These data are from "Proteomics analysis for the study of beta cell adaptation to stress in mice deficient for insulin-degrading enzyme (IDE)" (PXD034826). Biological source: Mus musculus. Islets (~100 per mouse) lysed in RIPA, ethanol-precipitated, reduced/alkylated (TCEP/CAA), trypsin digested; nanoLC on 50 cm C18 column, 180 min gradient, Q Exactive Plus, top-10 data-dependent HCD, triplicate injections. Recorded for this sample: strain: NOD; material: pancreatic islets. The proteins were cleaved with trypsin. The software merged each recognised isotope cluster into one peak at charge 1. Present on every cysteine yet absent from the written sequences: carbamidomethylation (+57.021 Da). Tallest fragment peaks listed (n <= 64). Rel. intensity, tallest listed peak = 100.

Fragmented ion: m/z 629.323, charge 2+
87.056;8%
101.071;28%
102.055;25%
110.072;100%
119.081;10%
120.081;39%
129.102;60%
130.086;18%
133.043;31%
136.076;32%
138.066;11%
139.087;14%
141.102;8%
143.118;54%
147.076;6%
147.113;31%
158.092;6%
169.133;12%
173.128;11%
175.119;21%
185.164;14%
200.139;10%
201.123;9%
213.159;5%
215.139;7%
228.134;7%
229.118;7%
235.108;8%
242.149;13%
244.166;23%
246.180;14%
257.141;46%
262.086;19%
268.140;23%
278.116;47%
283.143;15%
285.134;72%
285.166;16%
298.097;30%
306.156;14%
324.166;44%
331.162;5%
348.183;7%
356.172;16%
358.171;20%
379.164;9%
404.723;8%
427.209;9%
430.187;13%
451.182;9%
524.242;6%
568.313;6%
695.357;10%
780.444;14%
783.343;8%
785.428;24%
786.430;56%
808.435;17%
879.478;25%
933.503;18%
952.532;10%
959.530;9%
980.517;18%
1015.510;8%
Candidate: QRPGQQIATCV (98%)
Modified residues: only the fixed ones | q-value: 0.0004 | Source protein: Cold shock domain-containing protein E1 (Csde1, Q91W50) | Location: 497-507 | Taxon: Mus musculus | Observed mass: 1256.631 Da | Peptide ends: one end was not made by the enzyme
Matched peaks: y2 +CV 278.116; y3 +T 379.164; b2 +QR 285.166; b6 695.357; b6++ 348.183; b7 +I 808.435; b7++ 404.723; b8 +A 879.478; b9 +T 980.517; b2-NH3 268.140; a1 101.071; a7 780.444; a9 952.532; imm(C(cam)) 133.043